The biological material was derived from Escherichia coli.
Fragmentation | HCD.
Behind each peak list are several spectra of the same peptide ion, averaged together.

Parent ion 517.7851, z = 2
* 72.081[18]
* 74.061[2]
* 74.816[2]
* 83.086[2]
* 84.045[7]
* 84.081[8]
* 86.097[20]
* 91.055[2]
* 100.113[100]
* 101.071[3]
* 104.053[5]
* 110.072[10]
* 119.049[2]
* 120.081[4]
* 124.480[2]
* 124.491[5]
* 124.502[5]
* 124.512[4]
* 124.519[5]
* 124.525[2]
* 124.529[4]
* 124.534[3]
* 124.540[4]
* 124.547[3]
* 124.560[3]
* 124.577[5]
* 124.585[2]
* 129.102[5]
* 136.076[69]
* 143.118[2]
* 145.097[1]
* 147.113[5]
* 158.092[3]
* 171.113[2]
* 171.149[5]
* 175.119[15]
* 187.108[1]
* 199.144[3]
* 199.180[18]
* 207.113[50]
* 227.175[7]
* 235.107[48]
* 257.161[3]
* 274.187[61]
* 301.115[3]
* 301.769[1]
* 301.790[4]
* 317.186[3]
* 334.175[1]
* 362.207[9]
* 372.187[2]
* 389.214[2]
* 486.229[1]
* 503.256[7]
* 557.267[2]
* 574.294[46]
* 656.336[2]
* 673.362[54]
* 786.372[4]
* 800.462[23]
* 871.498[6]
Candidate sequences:
- YAI[+14.0157]VANDVR: almost certain, 99%
Chemical formula: C46H75N13O14
Share of listed intensity explained: 69%
From protein: DNA protection during starvation protein (dps, P0ABT2)
Position in protein: 125-133
Stretches of unproven order: none
Assignments: [(136.076, "imm Y"), (274.187, "y2"), (673.362, "y6"), (207.113, "a2"), (235.107, "b2"), (574.294, "y5"), (800.462, "y7"), (86.097, "imm L/I"), (199.180, "internal-I[+14.0157]V-CO"), (72.081, "imm V"), (175.119, "y1"), (362.207, "b3"), (503.256, "y4"), (227.175, "internal-I[+14.0157]V"), (871.498, "y8"), (171.149, "internal-AI[+14.0157]-CO"), (199.144, "internal-AI[+14.0157]"), (301.115, "internal-AND"), (158.092, "y1-NH3"), (257.161, "y2-NH3"), (372.187, "y3-NH3"), (171.113, "internal-VA"), (143.118, "internal-VA-CO"), (557.267, "y5-NH3"), (656.336, "y6-NH3"), (389.214, "y3"), (486.229, "y4-NH3")]